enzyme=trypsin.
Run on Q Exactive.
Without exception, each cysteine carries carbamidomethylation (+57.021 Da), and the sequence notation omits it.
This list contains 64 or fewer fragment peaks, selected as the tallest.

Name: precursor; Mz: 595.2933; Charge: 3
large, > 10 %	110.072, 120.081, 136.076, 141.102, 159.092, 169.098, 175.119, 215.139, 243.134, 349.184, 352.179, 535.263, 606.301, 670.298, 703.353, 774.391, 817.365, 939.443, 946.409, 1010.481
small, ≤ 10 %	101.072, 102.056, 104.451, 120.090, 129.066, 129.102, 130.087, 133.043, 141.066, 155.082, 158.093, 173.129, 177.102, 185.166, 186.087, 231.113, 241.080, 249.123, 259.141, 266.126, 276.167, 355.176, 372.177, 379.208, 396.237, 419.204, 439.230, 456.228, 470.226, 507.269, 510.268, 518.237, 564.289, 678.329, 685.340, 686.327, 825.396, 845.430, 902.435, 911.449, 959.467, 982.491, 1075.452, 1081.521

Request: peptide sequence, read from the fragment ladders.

Converting the precursor at m/z 595.2933 (3+) to neutral mass gives 1782.858 Da.

Take water plus a proton (19.018) as the start and read the y series from the C-terminus:
y1 175.119: +156.101 = R
y3 349.184: +174.065 = perhaps S + S
y4 535.263: +186.079 = W
y5 606.301: +71.038 = A
y6 703.353: +97.052 = P
y7 774.391: +71.038 = A
y8 845.430: +71.039 = A
y ion 959.467: +114.037 = perhaps N, or G + G
The whole peptide (MH+) lies 824.40 above the last y ion, matching a stretch that the mass alone does not identify

b ions read from the N-terminal end; the starting point is a proton (1.007):
b ion 129.066: +128.059 = possibly Q, or A + G
b ion 379.208: +250.142 = possibly H + L/I
b ion 507.269: +128.061 = Q
b ion 564.289: +57.020 = G
b ion 678.329: +114.040 = perhaps N, or G + G
b ion 825.396: +147.067 = F
b ion 939.443: +114.047 = perhaps N, or G + G
b ion 1010.481: +71.038 = A
b ion 1081.521: +71.040 = A

The steps fix [128.059][250.142]QG[114.040]F[114.047]AAPAW[174.065]R, where a mass stands for residues that they leave open.

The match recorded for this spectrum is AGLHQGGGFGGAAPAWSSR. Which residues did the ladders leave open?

128.059 Da is AG, whose residues add up to 128.059.
250.142 Da is LH, whose residues add up to 250.143.
114.040 Da is GG, whose residues add up to 114.043.
114.047 Da is GG, whose residues add up to 114.043.
174.065 Da is SS, whose residues add up to 174.064.
Its calculated mass is 1782.855 Da, and the precursor gives 1782.858.

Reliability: 99%
Peak identities: 175.119 (y1+) | 349.184 (y3+) | 535.263 (y4+) | 606.301 (y5+) | 703.353 (y6+) | 352.179 (y6++) | 774.391 (y7+) | 845.430 (y8+) | 959.467 (y10+) | 129.066 (b2+) | 379.208 (b4+) | 507.269 (b5+) | 564.289 (b6+) | 678.329 (b8+) | 825.396 (b9+) | 939.443 (b11+) | 470.226 (b11++) | 1010.481 (b12+) | 1081.521 (b13+) | 158.093 (y1-NH3+) | 518.237 (y4-NH3+) | 685.340 (y6-H2O+) | 686.327 (y6-NH3+) | 101.072 (a2+) | 911.449 (a11+) | 982.491 (a12+) | 141.102 (int(AP-CO)) | 169.098 (int(AP)) | 186.087 (int(QG)) | 266.126 (int(HQ)) | 355.176 (int(PAW)) | 110.072 (immonium H) | 120.081 (immonium F) | 159.092 (immonium W)